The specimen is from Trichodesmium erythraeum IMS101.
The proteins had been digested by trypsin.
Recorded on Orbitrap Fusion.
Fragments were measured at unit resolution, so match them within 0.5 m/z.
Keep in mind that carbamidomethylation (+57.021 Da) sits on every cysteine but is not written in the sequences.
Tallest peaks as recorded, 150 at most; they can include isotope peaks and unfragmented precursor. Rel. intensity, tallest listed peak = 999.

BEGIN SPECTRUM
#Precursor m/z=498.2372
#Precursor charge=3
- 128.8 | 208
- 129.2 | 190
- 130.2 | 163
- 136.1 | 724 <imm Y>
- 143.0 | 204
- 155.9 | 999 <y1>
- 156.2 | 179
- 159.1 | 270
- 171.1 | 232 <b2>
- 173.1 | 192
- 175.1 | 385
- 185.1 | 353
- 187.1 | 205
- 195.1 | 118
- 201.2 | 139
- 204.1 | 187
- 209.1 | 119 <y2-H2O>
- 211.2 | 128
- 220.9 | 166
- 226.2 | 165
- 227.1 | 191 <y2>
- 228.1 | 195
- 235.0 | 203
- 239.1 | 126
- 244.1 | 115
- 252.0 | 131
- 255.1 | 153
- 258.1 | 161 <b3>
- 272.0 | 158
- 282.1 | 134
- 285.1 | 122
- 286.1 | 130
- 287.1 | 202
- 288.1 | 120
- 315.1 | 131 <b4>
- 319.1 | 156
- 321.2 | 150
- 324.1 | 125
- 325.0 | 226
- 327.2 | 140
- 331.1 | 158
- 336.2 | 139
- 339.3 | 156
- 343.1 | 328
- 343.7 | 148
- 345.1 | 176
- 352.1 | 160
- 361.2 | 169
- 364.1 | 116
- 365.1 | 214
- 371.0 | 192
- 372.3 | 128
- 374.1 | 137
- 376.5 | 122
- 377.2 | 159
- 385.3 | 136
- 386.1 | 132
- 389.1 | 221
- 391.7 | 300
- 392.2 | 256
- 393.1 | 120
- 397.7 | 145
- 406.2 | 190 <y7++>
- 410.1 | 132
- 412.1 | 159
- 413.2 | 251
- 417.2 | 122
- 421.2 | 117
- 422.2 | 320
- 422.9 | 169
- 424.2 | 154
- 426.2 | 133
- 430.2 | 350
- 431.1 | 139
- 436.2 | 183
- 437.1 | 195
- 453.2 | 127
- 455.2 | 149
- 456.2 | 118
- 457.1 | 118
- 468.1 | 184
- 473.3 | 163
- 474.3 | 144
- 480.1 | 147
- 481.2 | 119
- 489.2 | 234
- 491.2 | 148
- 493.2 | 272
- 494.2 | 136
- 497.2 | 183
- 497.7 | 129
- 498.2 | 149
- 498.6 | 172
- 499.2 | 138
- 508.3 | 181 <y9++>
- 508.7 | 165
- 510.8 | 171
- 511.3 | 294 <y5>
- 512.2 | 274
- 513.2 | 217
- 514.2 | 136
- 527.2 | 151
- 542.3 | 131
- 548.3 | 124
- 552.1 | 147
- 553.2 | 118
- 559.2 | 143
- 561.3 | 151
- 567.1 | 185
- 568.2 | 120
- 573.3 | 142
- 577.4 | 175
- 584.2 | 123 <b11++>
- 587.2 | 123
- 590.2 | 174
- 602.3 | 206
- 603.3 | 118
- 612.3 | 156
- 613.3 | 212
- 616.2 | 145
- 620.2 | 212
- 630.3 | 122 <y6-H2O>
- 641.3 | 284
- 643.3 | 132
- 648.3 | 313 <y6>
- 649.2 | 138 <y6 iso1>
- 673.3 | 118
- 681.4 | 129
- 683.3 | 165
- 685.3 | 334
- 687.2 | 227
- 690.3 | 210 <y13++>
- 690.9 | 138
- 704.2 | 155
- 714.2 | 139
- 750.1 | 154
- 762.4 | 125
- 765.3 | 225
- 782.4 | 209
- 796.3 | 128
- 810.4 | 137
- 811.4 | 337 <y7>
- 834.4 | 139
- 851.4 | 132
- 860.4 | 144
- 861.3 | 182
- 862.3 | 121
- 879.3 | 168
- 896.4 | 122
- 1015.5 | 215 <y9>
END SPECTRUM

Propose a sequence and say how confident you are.
1. LGSGYGFYHGQVAH - 0.99

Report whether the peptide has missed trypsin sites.
No missed sites.

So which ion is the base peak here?
m/z 155.9, ion y1, the last residue (H), charge 1+.

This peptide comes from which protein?
LamG-like jellyroll fold domain-containing protein (Tery_2255, Q112U0), residues 450 to 463.

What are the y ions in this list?
y1, y2, y5, y6, y7, y9 and y13.